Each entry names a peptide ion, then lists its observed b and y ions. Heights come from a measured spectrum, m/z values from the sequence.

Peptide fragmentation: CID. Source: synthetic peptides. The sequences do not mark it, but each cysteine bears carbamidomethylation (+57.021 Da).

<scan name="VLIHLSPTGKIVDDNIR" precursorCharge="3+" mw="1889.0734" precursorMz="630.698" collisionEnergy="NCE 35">
<mz>213.160 232.155 259.140 288.203 326.244 332.213 366.188 402.246 422.730 431.263 463.303 486.777 515.288 517.273 523.821 576.387 580.364 614.338 632.300 657.854 663.419 687.411 714.396 731.368 744.925 760.472 782.926 801.946 839.468 844.452 858.488 861.519 896.010 918.541 972.547 1029.569 1046.636 1130.616 1159.720 1227.669 1258.788 1314.701 1427.785</mz>
<intensity>112 3 13 24 30 6 29 232 47 7 195 65 76 454 214 259 500 305 4 764 176 357 873 760 120 15 1000 22 583 470 34 93 44 146 17 8 127 6 9 18 2 17 1</intensity>
<assignment>"b2" "b4^2+" "y4^2+" "y2" "b3" "b6^2+" "y6^2+" "y3" "y7^2+" "b8^2+" "b4" "y8^2+" "y9^2+" "y4" "b10^2+" "b5" "b11^2+" "y11^2+" "y5" "y12^2+" "b6" "b13^2+" "y13^2+" "y6" "b14^2+" "b7" "y14^2+" "b15^2+" "y15^2+" "y7" "b16^2+" "b8" "y16^2+" "b9" "y8" "y9" "b10" "y10" "b11" "y11" "b12" "y12" "y13"</assignment>
</scan>

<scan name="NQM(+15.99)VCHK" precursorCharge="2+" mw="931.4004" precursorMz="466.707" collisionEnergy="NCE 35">
<mz>147.113 243.109 272.139 284.172 345.657 390.144 393.655 409.686 444.202 489.213 543.271 649.243 690.306 786.302 818.365</mz>
<intensity>64 261 12 80 29 173 97 260 1000 76 235 43 527 209 7</intensity>
<assignment>"y1" "b2" "y4^2+" "y2" "y5^2+" "b3" "b6^2+" "y6^2+" "y3" "b4" "y4" "b5" "y5" "b6" "y6"</assignment>
</scan>

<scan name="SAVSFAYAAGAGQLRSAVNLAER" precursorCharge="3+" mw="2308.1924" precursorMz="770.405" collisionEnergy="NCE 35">
<mz>258.145 304.162 345.177 351.201 375.199 386.719 430.235 488.283 492.245 508.286 563.282 564.828 602.326 628.857 657.368 692.886 701.394 721.397 725.875 726.346 756.916 769.392 792.434 797.383 804.910 854.444 859.463 868.420 873.966 909.484 911.466 925.441 968.008 983.019 996.479 1015.564 1026.535 1053.500 1068.048 1076.069 1111.587 1128.648 1181.559 1256.707 1294.643 1313.728 1441.787 1608.813</mz>
<intensity>27 13 32 5 52 2 4 17 51 93 73 142 43 186 399 208 99 1000 232 232 558 1 398 75 54 30 113 182 734 686 23 71 39 305 106 12 723 61 18 165 6 8 45 2 27 5 2 1</intensity>
<assignment>"b3" "y2" "b4" "y6^2+" "y3" "y7^2+" "y8^2+" "y4" "b5" "y9^2+" "b6" "y10^2+" "y5" "y11^2+" "y12^2+" "y13^2+" "y6" "y14^2+" "b15^2+" "b7" "y15^2+" "b16^2+" "y16^2+" "b8" "b17^2+" "b18^2+" "y8" "b9" "y17^2+" "y18^2+" "b19^2+" "b10" "b20^2+" "y19^2+" "b11" "y9" "y20^2+" "b12" "b22^2+" "y21^2+" "y22^2+" "y10" "b13" "y11" "b14" "y12" "y14" "b17"</assignment>
</scan>

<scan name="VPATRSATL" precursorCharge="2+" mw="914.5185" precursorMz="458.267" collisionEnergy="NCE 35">
<mz>132.102 197.128 233.150 263.161 268.166 274.164 304.187 342.195 360.206 391.219 392.719 408.732 525.314 547.320 612.346 648.367 683.383 719.405 784.431 816.457</mz>
<intensity>15 26 394 2 5 1 2 43 3 14 1000 272 6 8 5 14 625 68 244 21</intensity>
<assignment>"y1" "b2" "y2" "b5^2+" "b3" "y5^2+" "y3" "b7^2+" "y7^2+" "y4" "b8^2+" "y8^2+" "b5" "y5" "b6" "y6" "b7" "y7" "b8" "y8"</assignment>
</scan>

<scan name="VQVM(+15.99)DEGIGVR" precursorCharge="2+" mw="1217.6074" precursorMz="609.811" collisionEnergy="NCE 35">
<mz>175.119 228.134 251.161 274.187 327.203 331.209 373.196 444.293 446.713 474.238 496.247 501.314 560.277 589.265 630.357 718.308 745.384 775.329 888.413 892.419 945.435 991.488 1044.503 1119.546</mz>
<intensity>21 332 1 22 118 279 1 42 11 72 286 180 161 57 118 66 237 23 153 448 19 1000 92 4</intensity>
<assignment>"y1" "b2" "y5^2+" "y2" "b3" "y3" "y7^2+" "y4" "y8^2+" "b4" "y9^2+" "y5" "y10^2+" "b5" "y6" "b6" "y7" "b7" "b8" "y8" "b9" "y9" "b10" "y10"</assignment>
</scan>

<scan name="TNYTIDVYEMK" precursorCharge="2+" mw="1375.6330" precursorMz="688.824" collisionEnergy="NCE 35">
<mz>216.098 278.153 335.167 379.161 407.196 449.223 480.209 570.259 581.278 593.293 638.300 669.328 708.320 784.355 807.388 897.439 970.452 998.486 1099.494 1161.550 1230.535 1275.593</mz>
<intensity>192 113 4 208 143 10 166 898 208 133 59 532 198 996 183 690 71 880 75 1000 56 6</intensity>
<assignment>"b2" "y2" "y5^2+" "b3" "y3" "y7^2+" "b4" "y4" "y9^2+" "b5" "y10^2+" "y5" "b6" "y6" "b7" "y7" "b8" "y8" "b9" "y9" "b10" "y10"</assignment>
</scan>